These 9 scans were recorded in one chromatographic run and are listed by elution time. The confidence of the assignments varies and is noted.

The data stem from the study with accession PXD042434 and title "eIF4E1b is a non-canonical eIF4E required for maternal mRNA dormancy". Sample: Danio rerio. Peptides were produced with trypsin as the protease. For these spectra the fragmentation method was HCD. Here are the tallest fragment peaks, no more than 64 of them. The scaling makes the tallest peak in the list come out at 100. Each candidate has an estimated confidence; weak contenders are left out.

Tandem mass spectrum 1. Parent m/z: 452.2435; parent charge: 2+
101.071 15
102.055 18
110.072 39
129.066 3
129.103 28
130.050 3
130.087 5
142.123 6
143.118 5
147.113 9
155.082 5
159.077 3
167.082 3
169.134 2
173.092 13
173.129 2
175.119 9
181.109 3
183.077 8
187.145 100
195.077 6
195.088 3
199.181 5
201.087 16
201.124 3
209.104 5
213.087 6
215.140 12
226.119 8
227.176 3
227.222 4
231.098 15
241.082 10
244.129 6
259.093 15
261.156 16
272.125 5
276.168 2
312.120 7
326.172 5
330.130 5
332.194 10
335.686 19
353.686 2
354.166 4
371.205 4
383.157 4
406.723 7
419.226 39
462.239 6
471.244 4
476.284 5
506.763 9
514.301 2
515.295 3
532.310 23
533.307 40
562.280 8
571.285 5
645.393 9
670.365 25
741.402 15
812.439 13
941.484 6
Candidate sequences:
1. EEILSANK 99%
Modified residues: none
Theoretical neutral mass: 902.4709 Da
Error: +1.7 ppm
Bond coverage: 6 of 7
Protein match: Delta-1-pyrroline-5-carboxylate synthase (aldh18a1, A0A8M3B4R7)
Taxon: Danio rerio
Neutral mass: 902.472 Da
Order not shown by the fragments: none
Explained peaks:
| m/z | ion |
|---|---|
| 147.113 | y1 |
| 261.156 | y2 |
| 332.194 | y3 |
| 419.226 | y4 |
| 532.310 | y5 |
| 645.393 | y6 |
| 259.093 | b2 |
| 129.103 | y1-H2O |
| 130.087 | y1-NH3 |
| 244.129 | y2-NH3 |
| 514.301 | y5-H2O |
| 241.082 | b2-H2O |
| 354.166 | b3-H2O |
| 102.055 | a1 |
| 231.098 | a2 |
Likely interfering peptide: TIEAEAAHGTVTR (3+), giving y1 175.119, b2 215.140, y2 276.168, y4 476.284, y5 533.307, y6 670.365, y7 741.402, y8 812.439, y9 941.484

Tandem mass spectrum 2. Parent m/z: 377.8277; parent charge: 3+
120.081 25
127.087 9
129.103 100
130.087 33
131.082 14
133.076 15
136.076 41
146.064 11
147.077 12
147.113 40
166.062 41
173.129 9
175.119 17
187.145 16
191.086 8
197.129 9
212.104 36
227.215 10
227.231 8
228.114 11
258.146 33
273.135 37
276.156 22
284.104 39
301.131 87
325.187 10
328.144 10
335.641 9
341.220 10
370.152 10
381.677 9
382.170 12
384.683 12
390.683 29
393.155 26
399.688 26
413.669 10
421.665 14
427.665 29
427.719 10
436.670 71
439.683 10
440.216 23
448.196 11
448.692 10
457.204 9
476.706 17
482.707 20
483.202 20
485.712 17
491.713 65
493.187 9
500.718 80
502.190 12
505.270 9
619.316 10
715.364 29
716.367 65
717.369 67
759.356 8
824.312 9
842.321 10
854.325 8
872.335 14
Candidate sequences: no confident match
Neutral mass: 1130.461 Da

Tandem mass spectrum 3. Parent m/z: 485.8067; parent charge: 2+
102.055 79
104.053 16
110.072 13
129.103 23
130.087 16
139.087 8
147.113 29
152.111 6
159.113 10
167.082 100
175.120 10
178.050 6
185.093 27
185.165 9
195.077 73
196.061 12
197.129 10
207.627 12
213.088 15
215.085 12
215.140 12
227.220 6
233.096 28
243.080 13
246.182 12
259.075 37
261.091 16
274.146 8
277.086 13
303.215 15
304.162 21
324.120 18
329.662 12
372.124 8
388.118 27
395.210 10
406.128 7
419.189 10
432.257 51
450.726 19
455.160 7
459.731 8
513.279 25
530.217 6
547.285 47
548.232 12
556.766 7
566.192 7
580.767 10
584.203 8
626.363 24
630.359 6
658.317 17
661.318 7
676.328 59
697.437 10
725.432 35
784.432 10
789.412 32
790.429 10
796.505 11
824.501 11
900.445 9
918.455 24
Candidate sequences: no confident match
Neutral mass: 969.599 Da
Part of the spectrum fits: EM(ox)EMELEDERK (3+), giving y1 147.113, b2 277.086, y2 303.215, b3 406.128, y3 432.257, y4 547.285, y5 676.328, y6 789.412, y7 918.455

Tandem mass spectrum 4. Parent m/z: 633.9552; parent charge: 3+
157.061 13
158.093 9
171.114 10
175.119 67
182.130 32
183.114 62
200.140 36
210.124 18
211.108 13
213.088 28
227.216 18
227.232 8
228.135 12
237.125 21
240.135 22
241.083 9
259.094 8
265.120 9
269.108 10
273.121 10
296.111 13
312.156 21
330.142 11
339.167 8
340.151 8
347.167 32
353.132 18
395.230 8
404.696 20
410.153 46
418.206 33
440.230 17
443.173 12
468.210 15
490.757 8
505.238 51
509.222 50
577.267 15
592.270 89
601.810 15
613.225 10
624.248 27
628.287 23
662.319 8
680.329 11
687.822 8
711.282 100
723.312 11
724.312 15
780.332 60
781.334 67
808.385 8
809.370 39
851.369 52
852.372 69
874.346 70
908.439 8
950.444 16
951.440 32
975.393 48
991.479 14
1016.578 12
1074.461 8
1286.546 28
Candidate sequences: no confident match
Neutral mass: 1898.844 Da

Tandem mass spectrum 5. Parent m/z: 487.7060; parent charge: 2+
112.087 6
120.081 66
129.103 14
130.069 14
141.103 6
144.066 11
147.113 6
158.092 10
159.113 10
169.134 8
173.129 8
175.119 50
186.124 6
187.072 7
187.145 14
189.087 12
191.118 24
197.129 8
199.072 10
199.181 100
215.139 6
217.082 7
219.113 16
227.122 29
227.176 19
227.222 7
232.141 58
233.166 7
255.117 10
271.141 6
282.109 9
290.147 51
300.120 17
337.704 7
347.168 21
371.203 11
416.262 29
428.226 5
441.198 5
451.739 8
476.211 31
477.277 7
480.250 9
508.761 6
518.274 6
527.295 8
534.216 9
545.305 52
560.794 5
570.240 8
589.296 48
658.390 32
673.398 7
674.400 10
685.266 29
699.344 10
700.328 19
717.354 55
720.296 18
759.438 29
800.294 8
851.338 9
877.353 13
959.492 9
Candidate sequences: unknown
Neutral mass: 973.397 Da

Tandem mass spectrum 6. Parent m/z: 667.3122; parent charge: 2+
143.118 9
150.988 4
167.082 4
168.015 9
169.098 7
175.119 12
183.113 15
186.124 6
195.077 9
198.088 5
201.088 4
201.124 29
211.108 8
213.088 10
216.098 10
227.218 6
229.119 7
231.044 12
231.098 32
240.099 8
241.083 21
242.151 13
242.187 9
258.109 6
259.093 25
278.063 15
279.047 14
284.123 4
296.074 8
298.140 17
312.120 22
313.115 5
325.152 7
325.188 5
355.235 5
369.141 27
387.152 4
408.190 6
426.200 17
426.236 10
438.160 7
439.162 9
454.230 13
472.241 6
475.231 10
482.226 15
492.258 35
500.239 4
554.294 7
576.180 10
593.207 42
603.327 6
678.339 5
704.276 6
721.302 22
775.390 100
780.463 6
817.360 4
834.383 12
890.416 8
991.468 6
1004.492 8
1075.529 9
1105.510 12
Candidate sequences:
1. EEAGLLKPAEQC[+45.9877] 90%
Protein match: Basal cell adhesion molecule isoform 1 precursor (bcam, A0AB13A3N4)
Taxon: Danio rerio
Neutral mass: 1332.610 Da
Explained peaks:
| m/z | ion |
|---|---|
| 168.015 | y1 |
| 296.074 | y2 |
| 593.207 | y5 |
| 721.302 | y6 |
| 834.383 | y7 |
| 1004.492 | y9 |
| 1075.529 | y10 |
| 259.093 | b2 |
| 387.152 | b4 |
| 500.239 | b5 |
| 278.063 | y2-H2O |
| 279.047 | y2-NH3 |
| 576.180 | y5-NH3 |
| 704.276 | y6-NH3 |
| 817.360 | y7-NH3 |
| 241.083 | b2-H2O |
| 312.120 | b3-H2O |
| 369.141 | b4-H2O |
| 482.226 | b5-H2O |
| 231.098 | a2 |
| 472.241 | a5 |
| 240.099 | internal EAG-H2O |
| 242.151 | internal AGL |
| 258.109 | internal EAG |
| 298.140 | internal PAE |
| 355.235 | internal AGLL |
| 426.200 | internal PAEQ |
| 426.236 | internal KPAE |

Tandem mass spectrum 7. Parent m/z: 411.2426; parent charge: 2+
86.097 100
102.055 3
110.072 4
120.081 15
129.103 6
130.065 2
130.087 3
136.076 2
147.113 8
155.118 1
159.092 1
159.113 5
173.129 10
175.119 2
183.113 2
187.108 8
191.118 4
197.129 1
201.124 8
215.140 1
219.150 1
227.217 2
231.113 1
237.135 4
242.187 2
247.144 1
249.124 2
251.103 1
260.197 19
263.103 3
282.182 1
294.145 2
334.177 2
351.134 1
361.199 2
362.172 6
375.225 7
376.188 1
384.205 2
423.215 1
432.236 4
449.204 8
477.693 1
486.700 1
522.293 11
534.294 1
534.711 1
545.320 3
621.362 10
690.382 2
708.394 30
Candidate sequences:
1. ISVFDLK 95%
Modified residues: none
Theoretical neutral mass: 820.4695 Da
Error: +1.4 ppm
Bond coverage: 6 of 6
Protein match: PWP2 periodic tryptophan protein homolog (Yeast) (pwp2h, Q7ZUV4)
Taxon: Danio rerio
Neutral mass: 820.471 Da
Order not shown by the fragments: none
Explained peaks:
| m/z | ion |
|---|---|
| 147.113 | y1 |
| 260.197 | y2 |
| 375.225 | y3 |
| 522.293 | y4 |
| 621.362 | y5 |
| 708.394 | y6 |
| 201.124 | b2 |
| 129.103 | y1-H2O |
| 130.087 | y1-NH3 |
| 242.187 | y2-H2O |
| 690.382 | y6-H2O |
| 183.113 | b2-H2O |
| 282.182 | b3-H2O |
| 173.129 | a2 |
| 159.113 | internal SV-CO |
| 187.108 | internal SV |
| 219.150 | internal VF-CO |
| 247.144 | internal VF |
| 263.103 | internal FD |
| 334.177 | internal SVF |
| 362.172 | internal VFD |
| 376.188 | internal FDL |
| 449.204 | internal SVFD |
| 86.097 | imm(L/I) |
| 120.081 | imm(F) |

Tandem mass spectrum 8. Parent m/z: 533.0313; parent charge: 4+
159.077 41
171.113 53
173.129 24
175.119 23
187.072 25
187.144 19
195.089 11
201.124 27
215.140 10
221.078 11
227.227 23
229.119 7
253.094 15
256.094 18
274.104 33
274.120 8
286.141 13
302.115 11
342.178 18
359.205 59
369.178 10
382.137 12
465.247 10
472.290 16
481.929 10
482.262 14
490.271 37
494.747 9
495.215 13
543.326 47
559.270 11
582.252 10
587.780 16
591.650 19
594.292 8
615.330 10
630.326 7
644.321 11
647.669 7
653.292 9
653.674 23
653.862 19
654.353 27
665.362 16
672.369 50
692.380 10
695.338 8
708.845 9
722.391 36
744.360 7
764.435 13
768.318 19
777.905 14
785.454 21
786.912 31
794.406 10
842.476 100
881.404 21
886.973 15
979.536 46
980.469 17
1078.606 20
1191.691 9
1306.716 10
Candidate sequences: none found
Neutral mass: 2128.096 Da

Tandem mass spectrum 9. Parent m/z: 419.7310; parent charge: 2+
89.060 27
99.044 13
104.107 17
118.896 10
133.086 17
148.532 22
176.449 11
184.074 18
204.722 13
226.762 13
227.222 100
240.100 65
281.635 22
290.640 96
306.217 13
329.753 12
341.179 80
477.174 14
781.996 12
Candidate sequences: unknown
Neutral mass: 837.447 Da